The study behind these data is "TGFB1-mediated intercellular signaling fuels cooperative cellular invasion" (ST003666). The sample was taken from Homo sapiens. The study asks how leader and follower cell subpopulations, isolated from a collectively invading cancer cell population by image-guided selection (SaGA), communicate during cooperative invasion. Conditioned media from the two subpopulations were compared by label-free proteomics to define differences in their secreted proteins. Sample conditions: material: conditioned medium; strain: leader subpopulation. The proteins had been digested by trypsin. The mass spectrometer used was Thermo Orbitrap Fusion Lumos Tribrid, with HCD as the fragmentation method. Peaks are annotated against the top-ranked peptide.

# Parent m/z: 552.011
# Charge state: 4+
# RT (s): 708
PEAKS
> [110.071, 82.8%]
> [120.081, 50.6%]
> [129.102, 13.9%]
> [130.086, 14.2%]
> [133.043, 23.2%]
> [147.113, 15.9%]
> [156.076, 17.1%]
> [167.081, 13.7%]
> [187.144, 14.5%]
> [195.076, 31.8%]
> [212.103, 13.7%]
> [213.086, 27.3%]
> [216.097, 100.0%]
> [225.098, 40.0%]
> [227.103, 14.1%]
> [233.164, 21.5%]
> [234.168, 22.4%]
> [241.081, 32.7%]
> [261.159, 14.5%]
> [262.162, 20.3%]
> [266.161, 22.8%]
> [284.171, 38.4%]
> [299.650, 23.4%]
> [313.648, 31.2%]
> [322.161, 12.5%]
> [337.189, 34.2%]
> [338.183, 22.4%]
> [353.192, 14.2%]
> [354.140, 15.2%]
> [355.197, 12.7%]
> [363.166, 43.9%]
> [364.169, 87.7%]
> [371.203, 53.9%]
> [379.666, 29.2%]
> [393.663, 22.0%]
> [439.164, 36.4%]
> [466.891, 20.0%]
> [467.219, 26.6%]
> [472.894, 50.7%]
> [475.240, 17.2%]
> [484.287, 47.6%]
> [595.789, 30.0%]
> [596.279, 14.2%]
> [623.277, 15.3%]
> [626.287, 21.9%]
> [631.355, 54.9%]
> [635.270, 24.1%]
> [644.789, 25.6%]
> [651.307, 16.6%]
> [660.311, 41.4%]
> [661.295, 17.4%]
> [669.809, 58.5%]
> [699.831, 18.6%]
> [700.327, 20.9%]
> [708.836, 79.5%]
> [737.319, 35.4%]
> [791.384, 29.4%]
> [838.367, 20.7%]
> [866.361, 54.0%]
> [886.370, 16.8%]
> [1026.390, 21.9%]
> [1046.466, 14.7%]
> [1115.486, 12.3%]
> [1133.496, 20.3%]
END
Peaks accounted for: {"338.183": "y(2) +YR", "475.240": "y(3) +H", "635.270": "y(4) +C[Carbamidomethyl]", "886.370": "y(6) +NH", "669.809": "y(10)++", "661.295": "y(10)-NH3++", "708.836": "b(13)-NH3++", "110.071": "imm. H", "133.043": "imm. C(cam)"}
Peptide matches: {"EGTLITDHPNIQNHC[Carbamidomethyl]HYR": "very likely"}
Modified residues: carbamidomethylation on C15
Bonds covered: 5 of 17
Source protein: Disintegrin and metalloproteinase domain-containing protein 9 (ADAM9, Q13443)
Organism: Homo sapiens